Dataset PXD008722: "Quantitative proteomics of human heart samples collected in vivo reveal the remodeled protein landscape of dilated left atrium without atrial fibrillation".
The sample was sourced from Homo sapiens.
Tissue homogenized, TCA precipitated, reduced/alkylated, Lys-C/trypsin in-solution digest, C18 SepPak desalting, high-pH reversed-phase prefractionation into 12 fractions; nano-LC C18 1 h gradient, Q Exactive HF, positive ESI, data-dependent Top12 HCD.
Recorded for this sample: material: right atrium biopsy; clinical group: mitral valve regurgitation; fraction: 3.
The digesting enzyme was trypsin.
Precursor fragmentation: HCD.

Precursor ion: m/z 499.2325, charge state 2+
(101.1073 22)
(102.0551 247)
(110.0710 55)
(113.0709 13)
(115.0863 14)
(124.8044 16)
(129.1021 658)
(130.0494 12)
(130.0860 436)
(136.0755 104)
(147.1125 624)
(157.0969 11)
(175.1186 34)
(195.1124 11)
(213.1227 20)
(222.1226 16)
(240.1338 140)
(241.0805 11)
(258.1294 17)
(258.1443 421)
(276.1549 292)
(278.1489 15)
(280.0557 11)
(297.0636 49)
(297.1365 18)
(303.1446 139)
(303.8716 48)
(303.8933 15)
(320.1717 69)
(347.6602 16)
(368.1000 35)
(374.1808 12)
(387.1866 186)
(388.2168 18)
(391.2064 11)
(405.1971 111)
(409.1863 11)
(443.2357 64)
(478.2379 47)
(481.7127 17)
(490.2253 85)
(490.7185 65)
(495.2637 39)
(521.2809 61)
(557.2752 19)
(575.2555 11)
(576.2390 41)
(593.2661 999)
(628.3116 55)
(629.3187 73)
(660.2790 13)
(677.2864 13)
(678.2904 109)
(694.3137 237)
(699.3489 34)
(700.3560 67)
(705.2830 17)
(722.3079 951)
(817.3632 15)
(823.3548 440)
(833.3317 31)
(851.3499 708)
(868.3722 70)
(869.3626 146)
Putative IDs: {"YRASDEEK": "very high"}
Theoretical neutral mass: 996.4512 Da
Precursor mass error: -0.8 ppm
Intensity explained: 85%
Cleavages seen: 6 of 7
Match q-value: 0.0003
From protein: Haloacid dehalogenase-like hydrolase domain-containing protein 2 (HDHD2, Q9H0R4)
Species: Homo sapiens
Neutral mass: 996.450 Da
Identified fragments:
101.11  K immonium
102.06  E immonium
129.10  y1-H2O+
130.09  y1-NH3+
136.08  Y immonium
147.11  y1+
258.14  y2-H2O+
276.15  y2+
297.14  b5++
303.14  b2-NH3+
320.17  b2+
374.18  b3-NH3+
387.19  y3-H2O+
391.21  b3+
405.20  y3+
409.19  y7-NH3++
478.24  b4+
490.23  precursor-H2O++
490.72  precursor-NH3++
575.26  b5-H2O+
576.24  b5-NH3+
593.27  b5+
660.28  y6-H2O+
678.29  y6+
694.31  a6+
705.28  b6-NH3+
722.31  b6+
817.36  y7-NH3+
823.35  a7+
833.33  b7-H2O+
851.35  b7+